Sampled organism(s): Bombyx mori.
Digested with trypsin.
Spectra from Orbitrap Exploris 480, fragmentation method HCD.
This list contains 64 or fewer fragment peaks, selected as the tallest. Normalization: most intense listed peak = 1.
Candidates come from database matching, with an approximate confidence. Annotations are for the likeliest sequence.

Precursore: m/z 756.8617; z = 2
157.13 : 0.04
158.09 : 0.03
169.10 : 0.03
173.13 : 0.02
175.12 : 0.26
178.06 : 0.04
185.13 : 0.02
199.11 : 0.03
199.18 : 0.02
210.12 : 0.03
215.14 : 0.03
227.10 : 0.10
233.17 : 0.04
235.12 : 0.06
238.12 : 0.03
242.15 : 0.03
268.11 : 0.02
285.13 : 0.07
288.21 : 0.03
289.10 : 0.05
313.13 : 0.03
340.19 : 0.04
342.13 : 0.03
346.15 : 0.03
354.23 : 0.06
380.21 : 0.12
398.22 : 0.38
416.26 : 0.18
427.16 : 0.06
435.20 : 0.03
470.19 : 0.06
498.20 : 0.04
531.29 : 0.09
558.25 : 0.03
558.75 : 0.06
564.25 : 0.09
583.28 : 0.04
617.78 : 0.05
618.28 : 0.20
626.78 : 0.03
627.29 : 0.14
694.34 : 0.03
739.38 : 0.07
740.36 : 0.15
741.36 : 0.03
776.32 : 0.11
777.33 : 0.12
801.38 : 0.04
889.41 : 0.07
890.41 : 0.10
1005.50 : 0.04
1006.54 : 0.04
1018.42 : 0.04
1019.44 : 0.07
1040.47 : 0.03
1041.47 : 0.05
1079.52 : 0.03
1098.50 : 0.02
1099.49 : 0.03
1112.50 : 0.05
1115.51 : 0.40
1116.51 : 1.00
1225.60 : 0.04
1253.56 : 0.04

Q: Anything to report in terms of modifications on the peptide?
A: No reportable modification.

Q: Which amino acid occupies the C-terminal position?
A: Arginine (R).

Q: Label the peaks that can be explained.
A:
m/z 175.12: y1 +R
m/z 435.20: y3 +ME
m/z 564.25: y4 +E
m/z 776.32: y6 +PD
m/z 889.41: y7 +L
m/z 1115.51: y9 +PE
m/z 558.25: y9^2
m/z 626.78: y10^2 +H
m/z 398.22: b3 +LFH
m/z 158.09: y1-17
m/z 617.78: y10-18^2
m/z 380.21: b3-18
m/z 233.17: a2
m/z 340.19: PEL internal
m/z 342.13: PDE internal

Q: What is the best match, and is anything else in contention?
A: LFHPELPDEMER
Probability: 0.99